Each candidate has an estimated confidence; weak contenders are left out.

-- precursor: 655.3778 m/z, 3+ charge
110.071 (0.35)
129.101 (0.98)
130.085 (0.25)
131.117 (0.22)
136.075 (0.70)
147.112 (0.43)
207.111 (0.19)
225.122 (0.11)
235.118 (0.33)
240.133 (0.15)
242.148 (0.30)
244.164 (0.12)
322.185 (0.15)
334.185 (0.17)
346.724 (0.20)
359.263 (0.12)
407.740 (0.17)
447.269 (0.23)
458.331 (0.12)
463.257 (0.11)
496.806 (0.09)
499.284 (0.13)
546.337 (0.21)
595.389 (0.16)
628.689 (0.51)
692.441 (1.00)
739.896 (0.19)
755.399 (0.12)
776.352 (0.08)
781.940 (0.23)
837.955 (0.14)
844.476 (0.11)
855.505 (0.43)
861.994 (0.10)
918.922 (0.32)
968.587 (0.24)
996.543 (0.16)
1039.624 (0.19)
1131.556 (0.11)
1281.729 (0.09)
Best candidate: IQKEALGGQALYPHVLVK (confidence 99%)
Chemical formula: C91H150N24O24 | Precursor error: -7.1 ppm | Bond coverage: 11 of 17 | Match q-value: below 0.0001 | Protein match: Heterogeneous nuclear ribonucleoprotein U-like protein 1 (HNRNPUL1, Q9BUJ2) | Location: 358-375 | Observed mass: 1963.112 Da | Residues whose order the peaks leave open: I1-Q2, K3-E4, A5-L6, G7-Q9, L16-V17
Matched peaks:
110.071 (0.35) = imm. H
129.101 (0.98) = y1-H2O
130.085 (0.25) = y1-NH3
131.117 (0.22) = ?
136.075 (0.70) = imm. Y
147.112 (0.43) = y1
207.111 (0.19) = ?
225.122 (0.11) = b2-NH3
235.118 (0.33) = internal PH
240.133 (0.15) = ?
242.148 (0.30) = b2
244.164 (0.12) = ?
322.185 (0.15) = ?
334.185 (0.17) = internal PHV
346.724 (0.20) = y6++
359.263 (0.12) = y3
407.740 (0.17) = ?
447.269 (0.23) = internal PHVL
458.331 (0.12) = y4
463.257 (0.11) = b9++
496.806 (0.09) = ?
499.284 (0.13) = b4
546.337 (0.21) = internal PHVLV
595.389 (0.16) = y5
628.689 (0.51) = ?
692.441 (1.00) = y6
739.896 (0.19) = ?
755.399 (0.12) = ?
776.352 (0.08) = ?
781.940 (0.23) = ?
837.955 (0.14) = ?
844.476 (0.11) = ?
855.505 (0.43) = y7
861.994 (0.10) = y16++
918.922 (0.32) = ?
968.587 (0.24) = y8
996.543 (0.16) = b10
1039.624 (0.19) = y9
1131.556 (0.11) = ?
1281.729 (0.09) = y12

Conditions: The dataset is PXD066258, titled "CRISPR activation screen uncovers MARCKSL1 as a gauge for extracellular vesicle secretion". The origin of the sample is Homo sapiens. Cleaved with trypsin. Tandem mass spectra were obtained by HCD.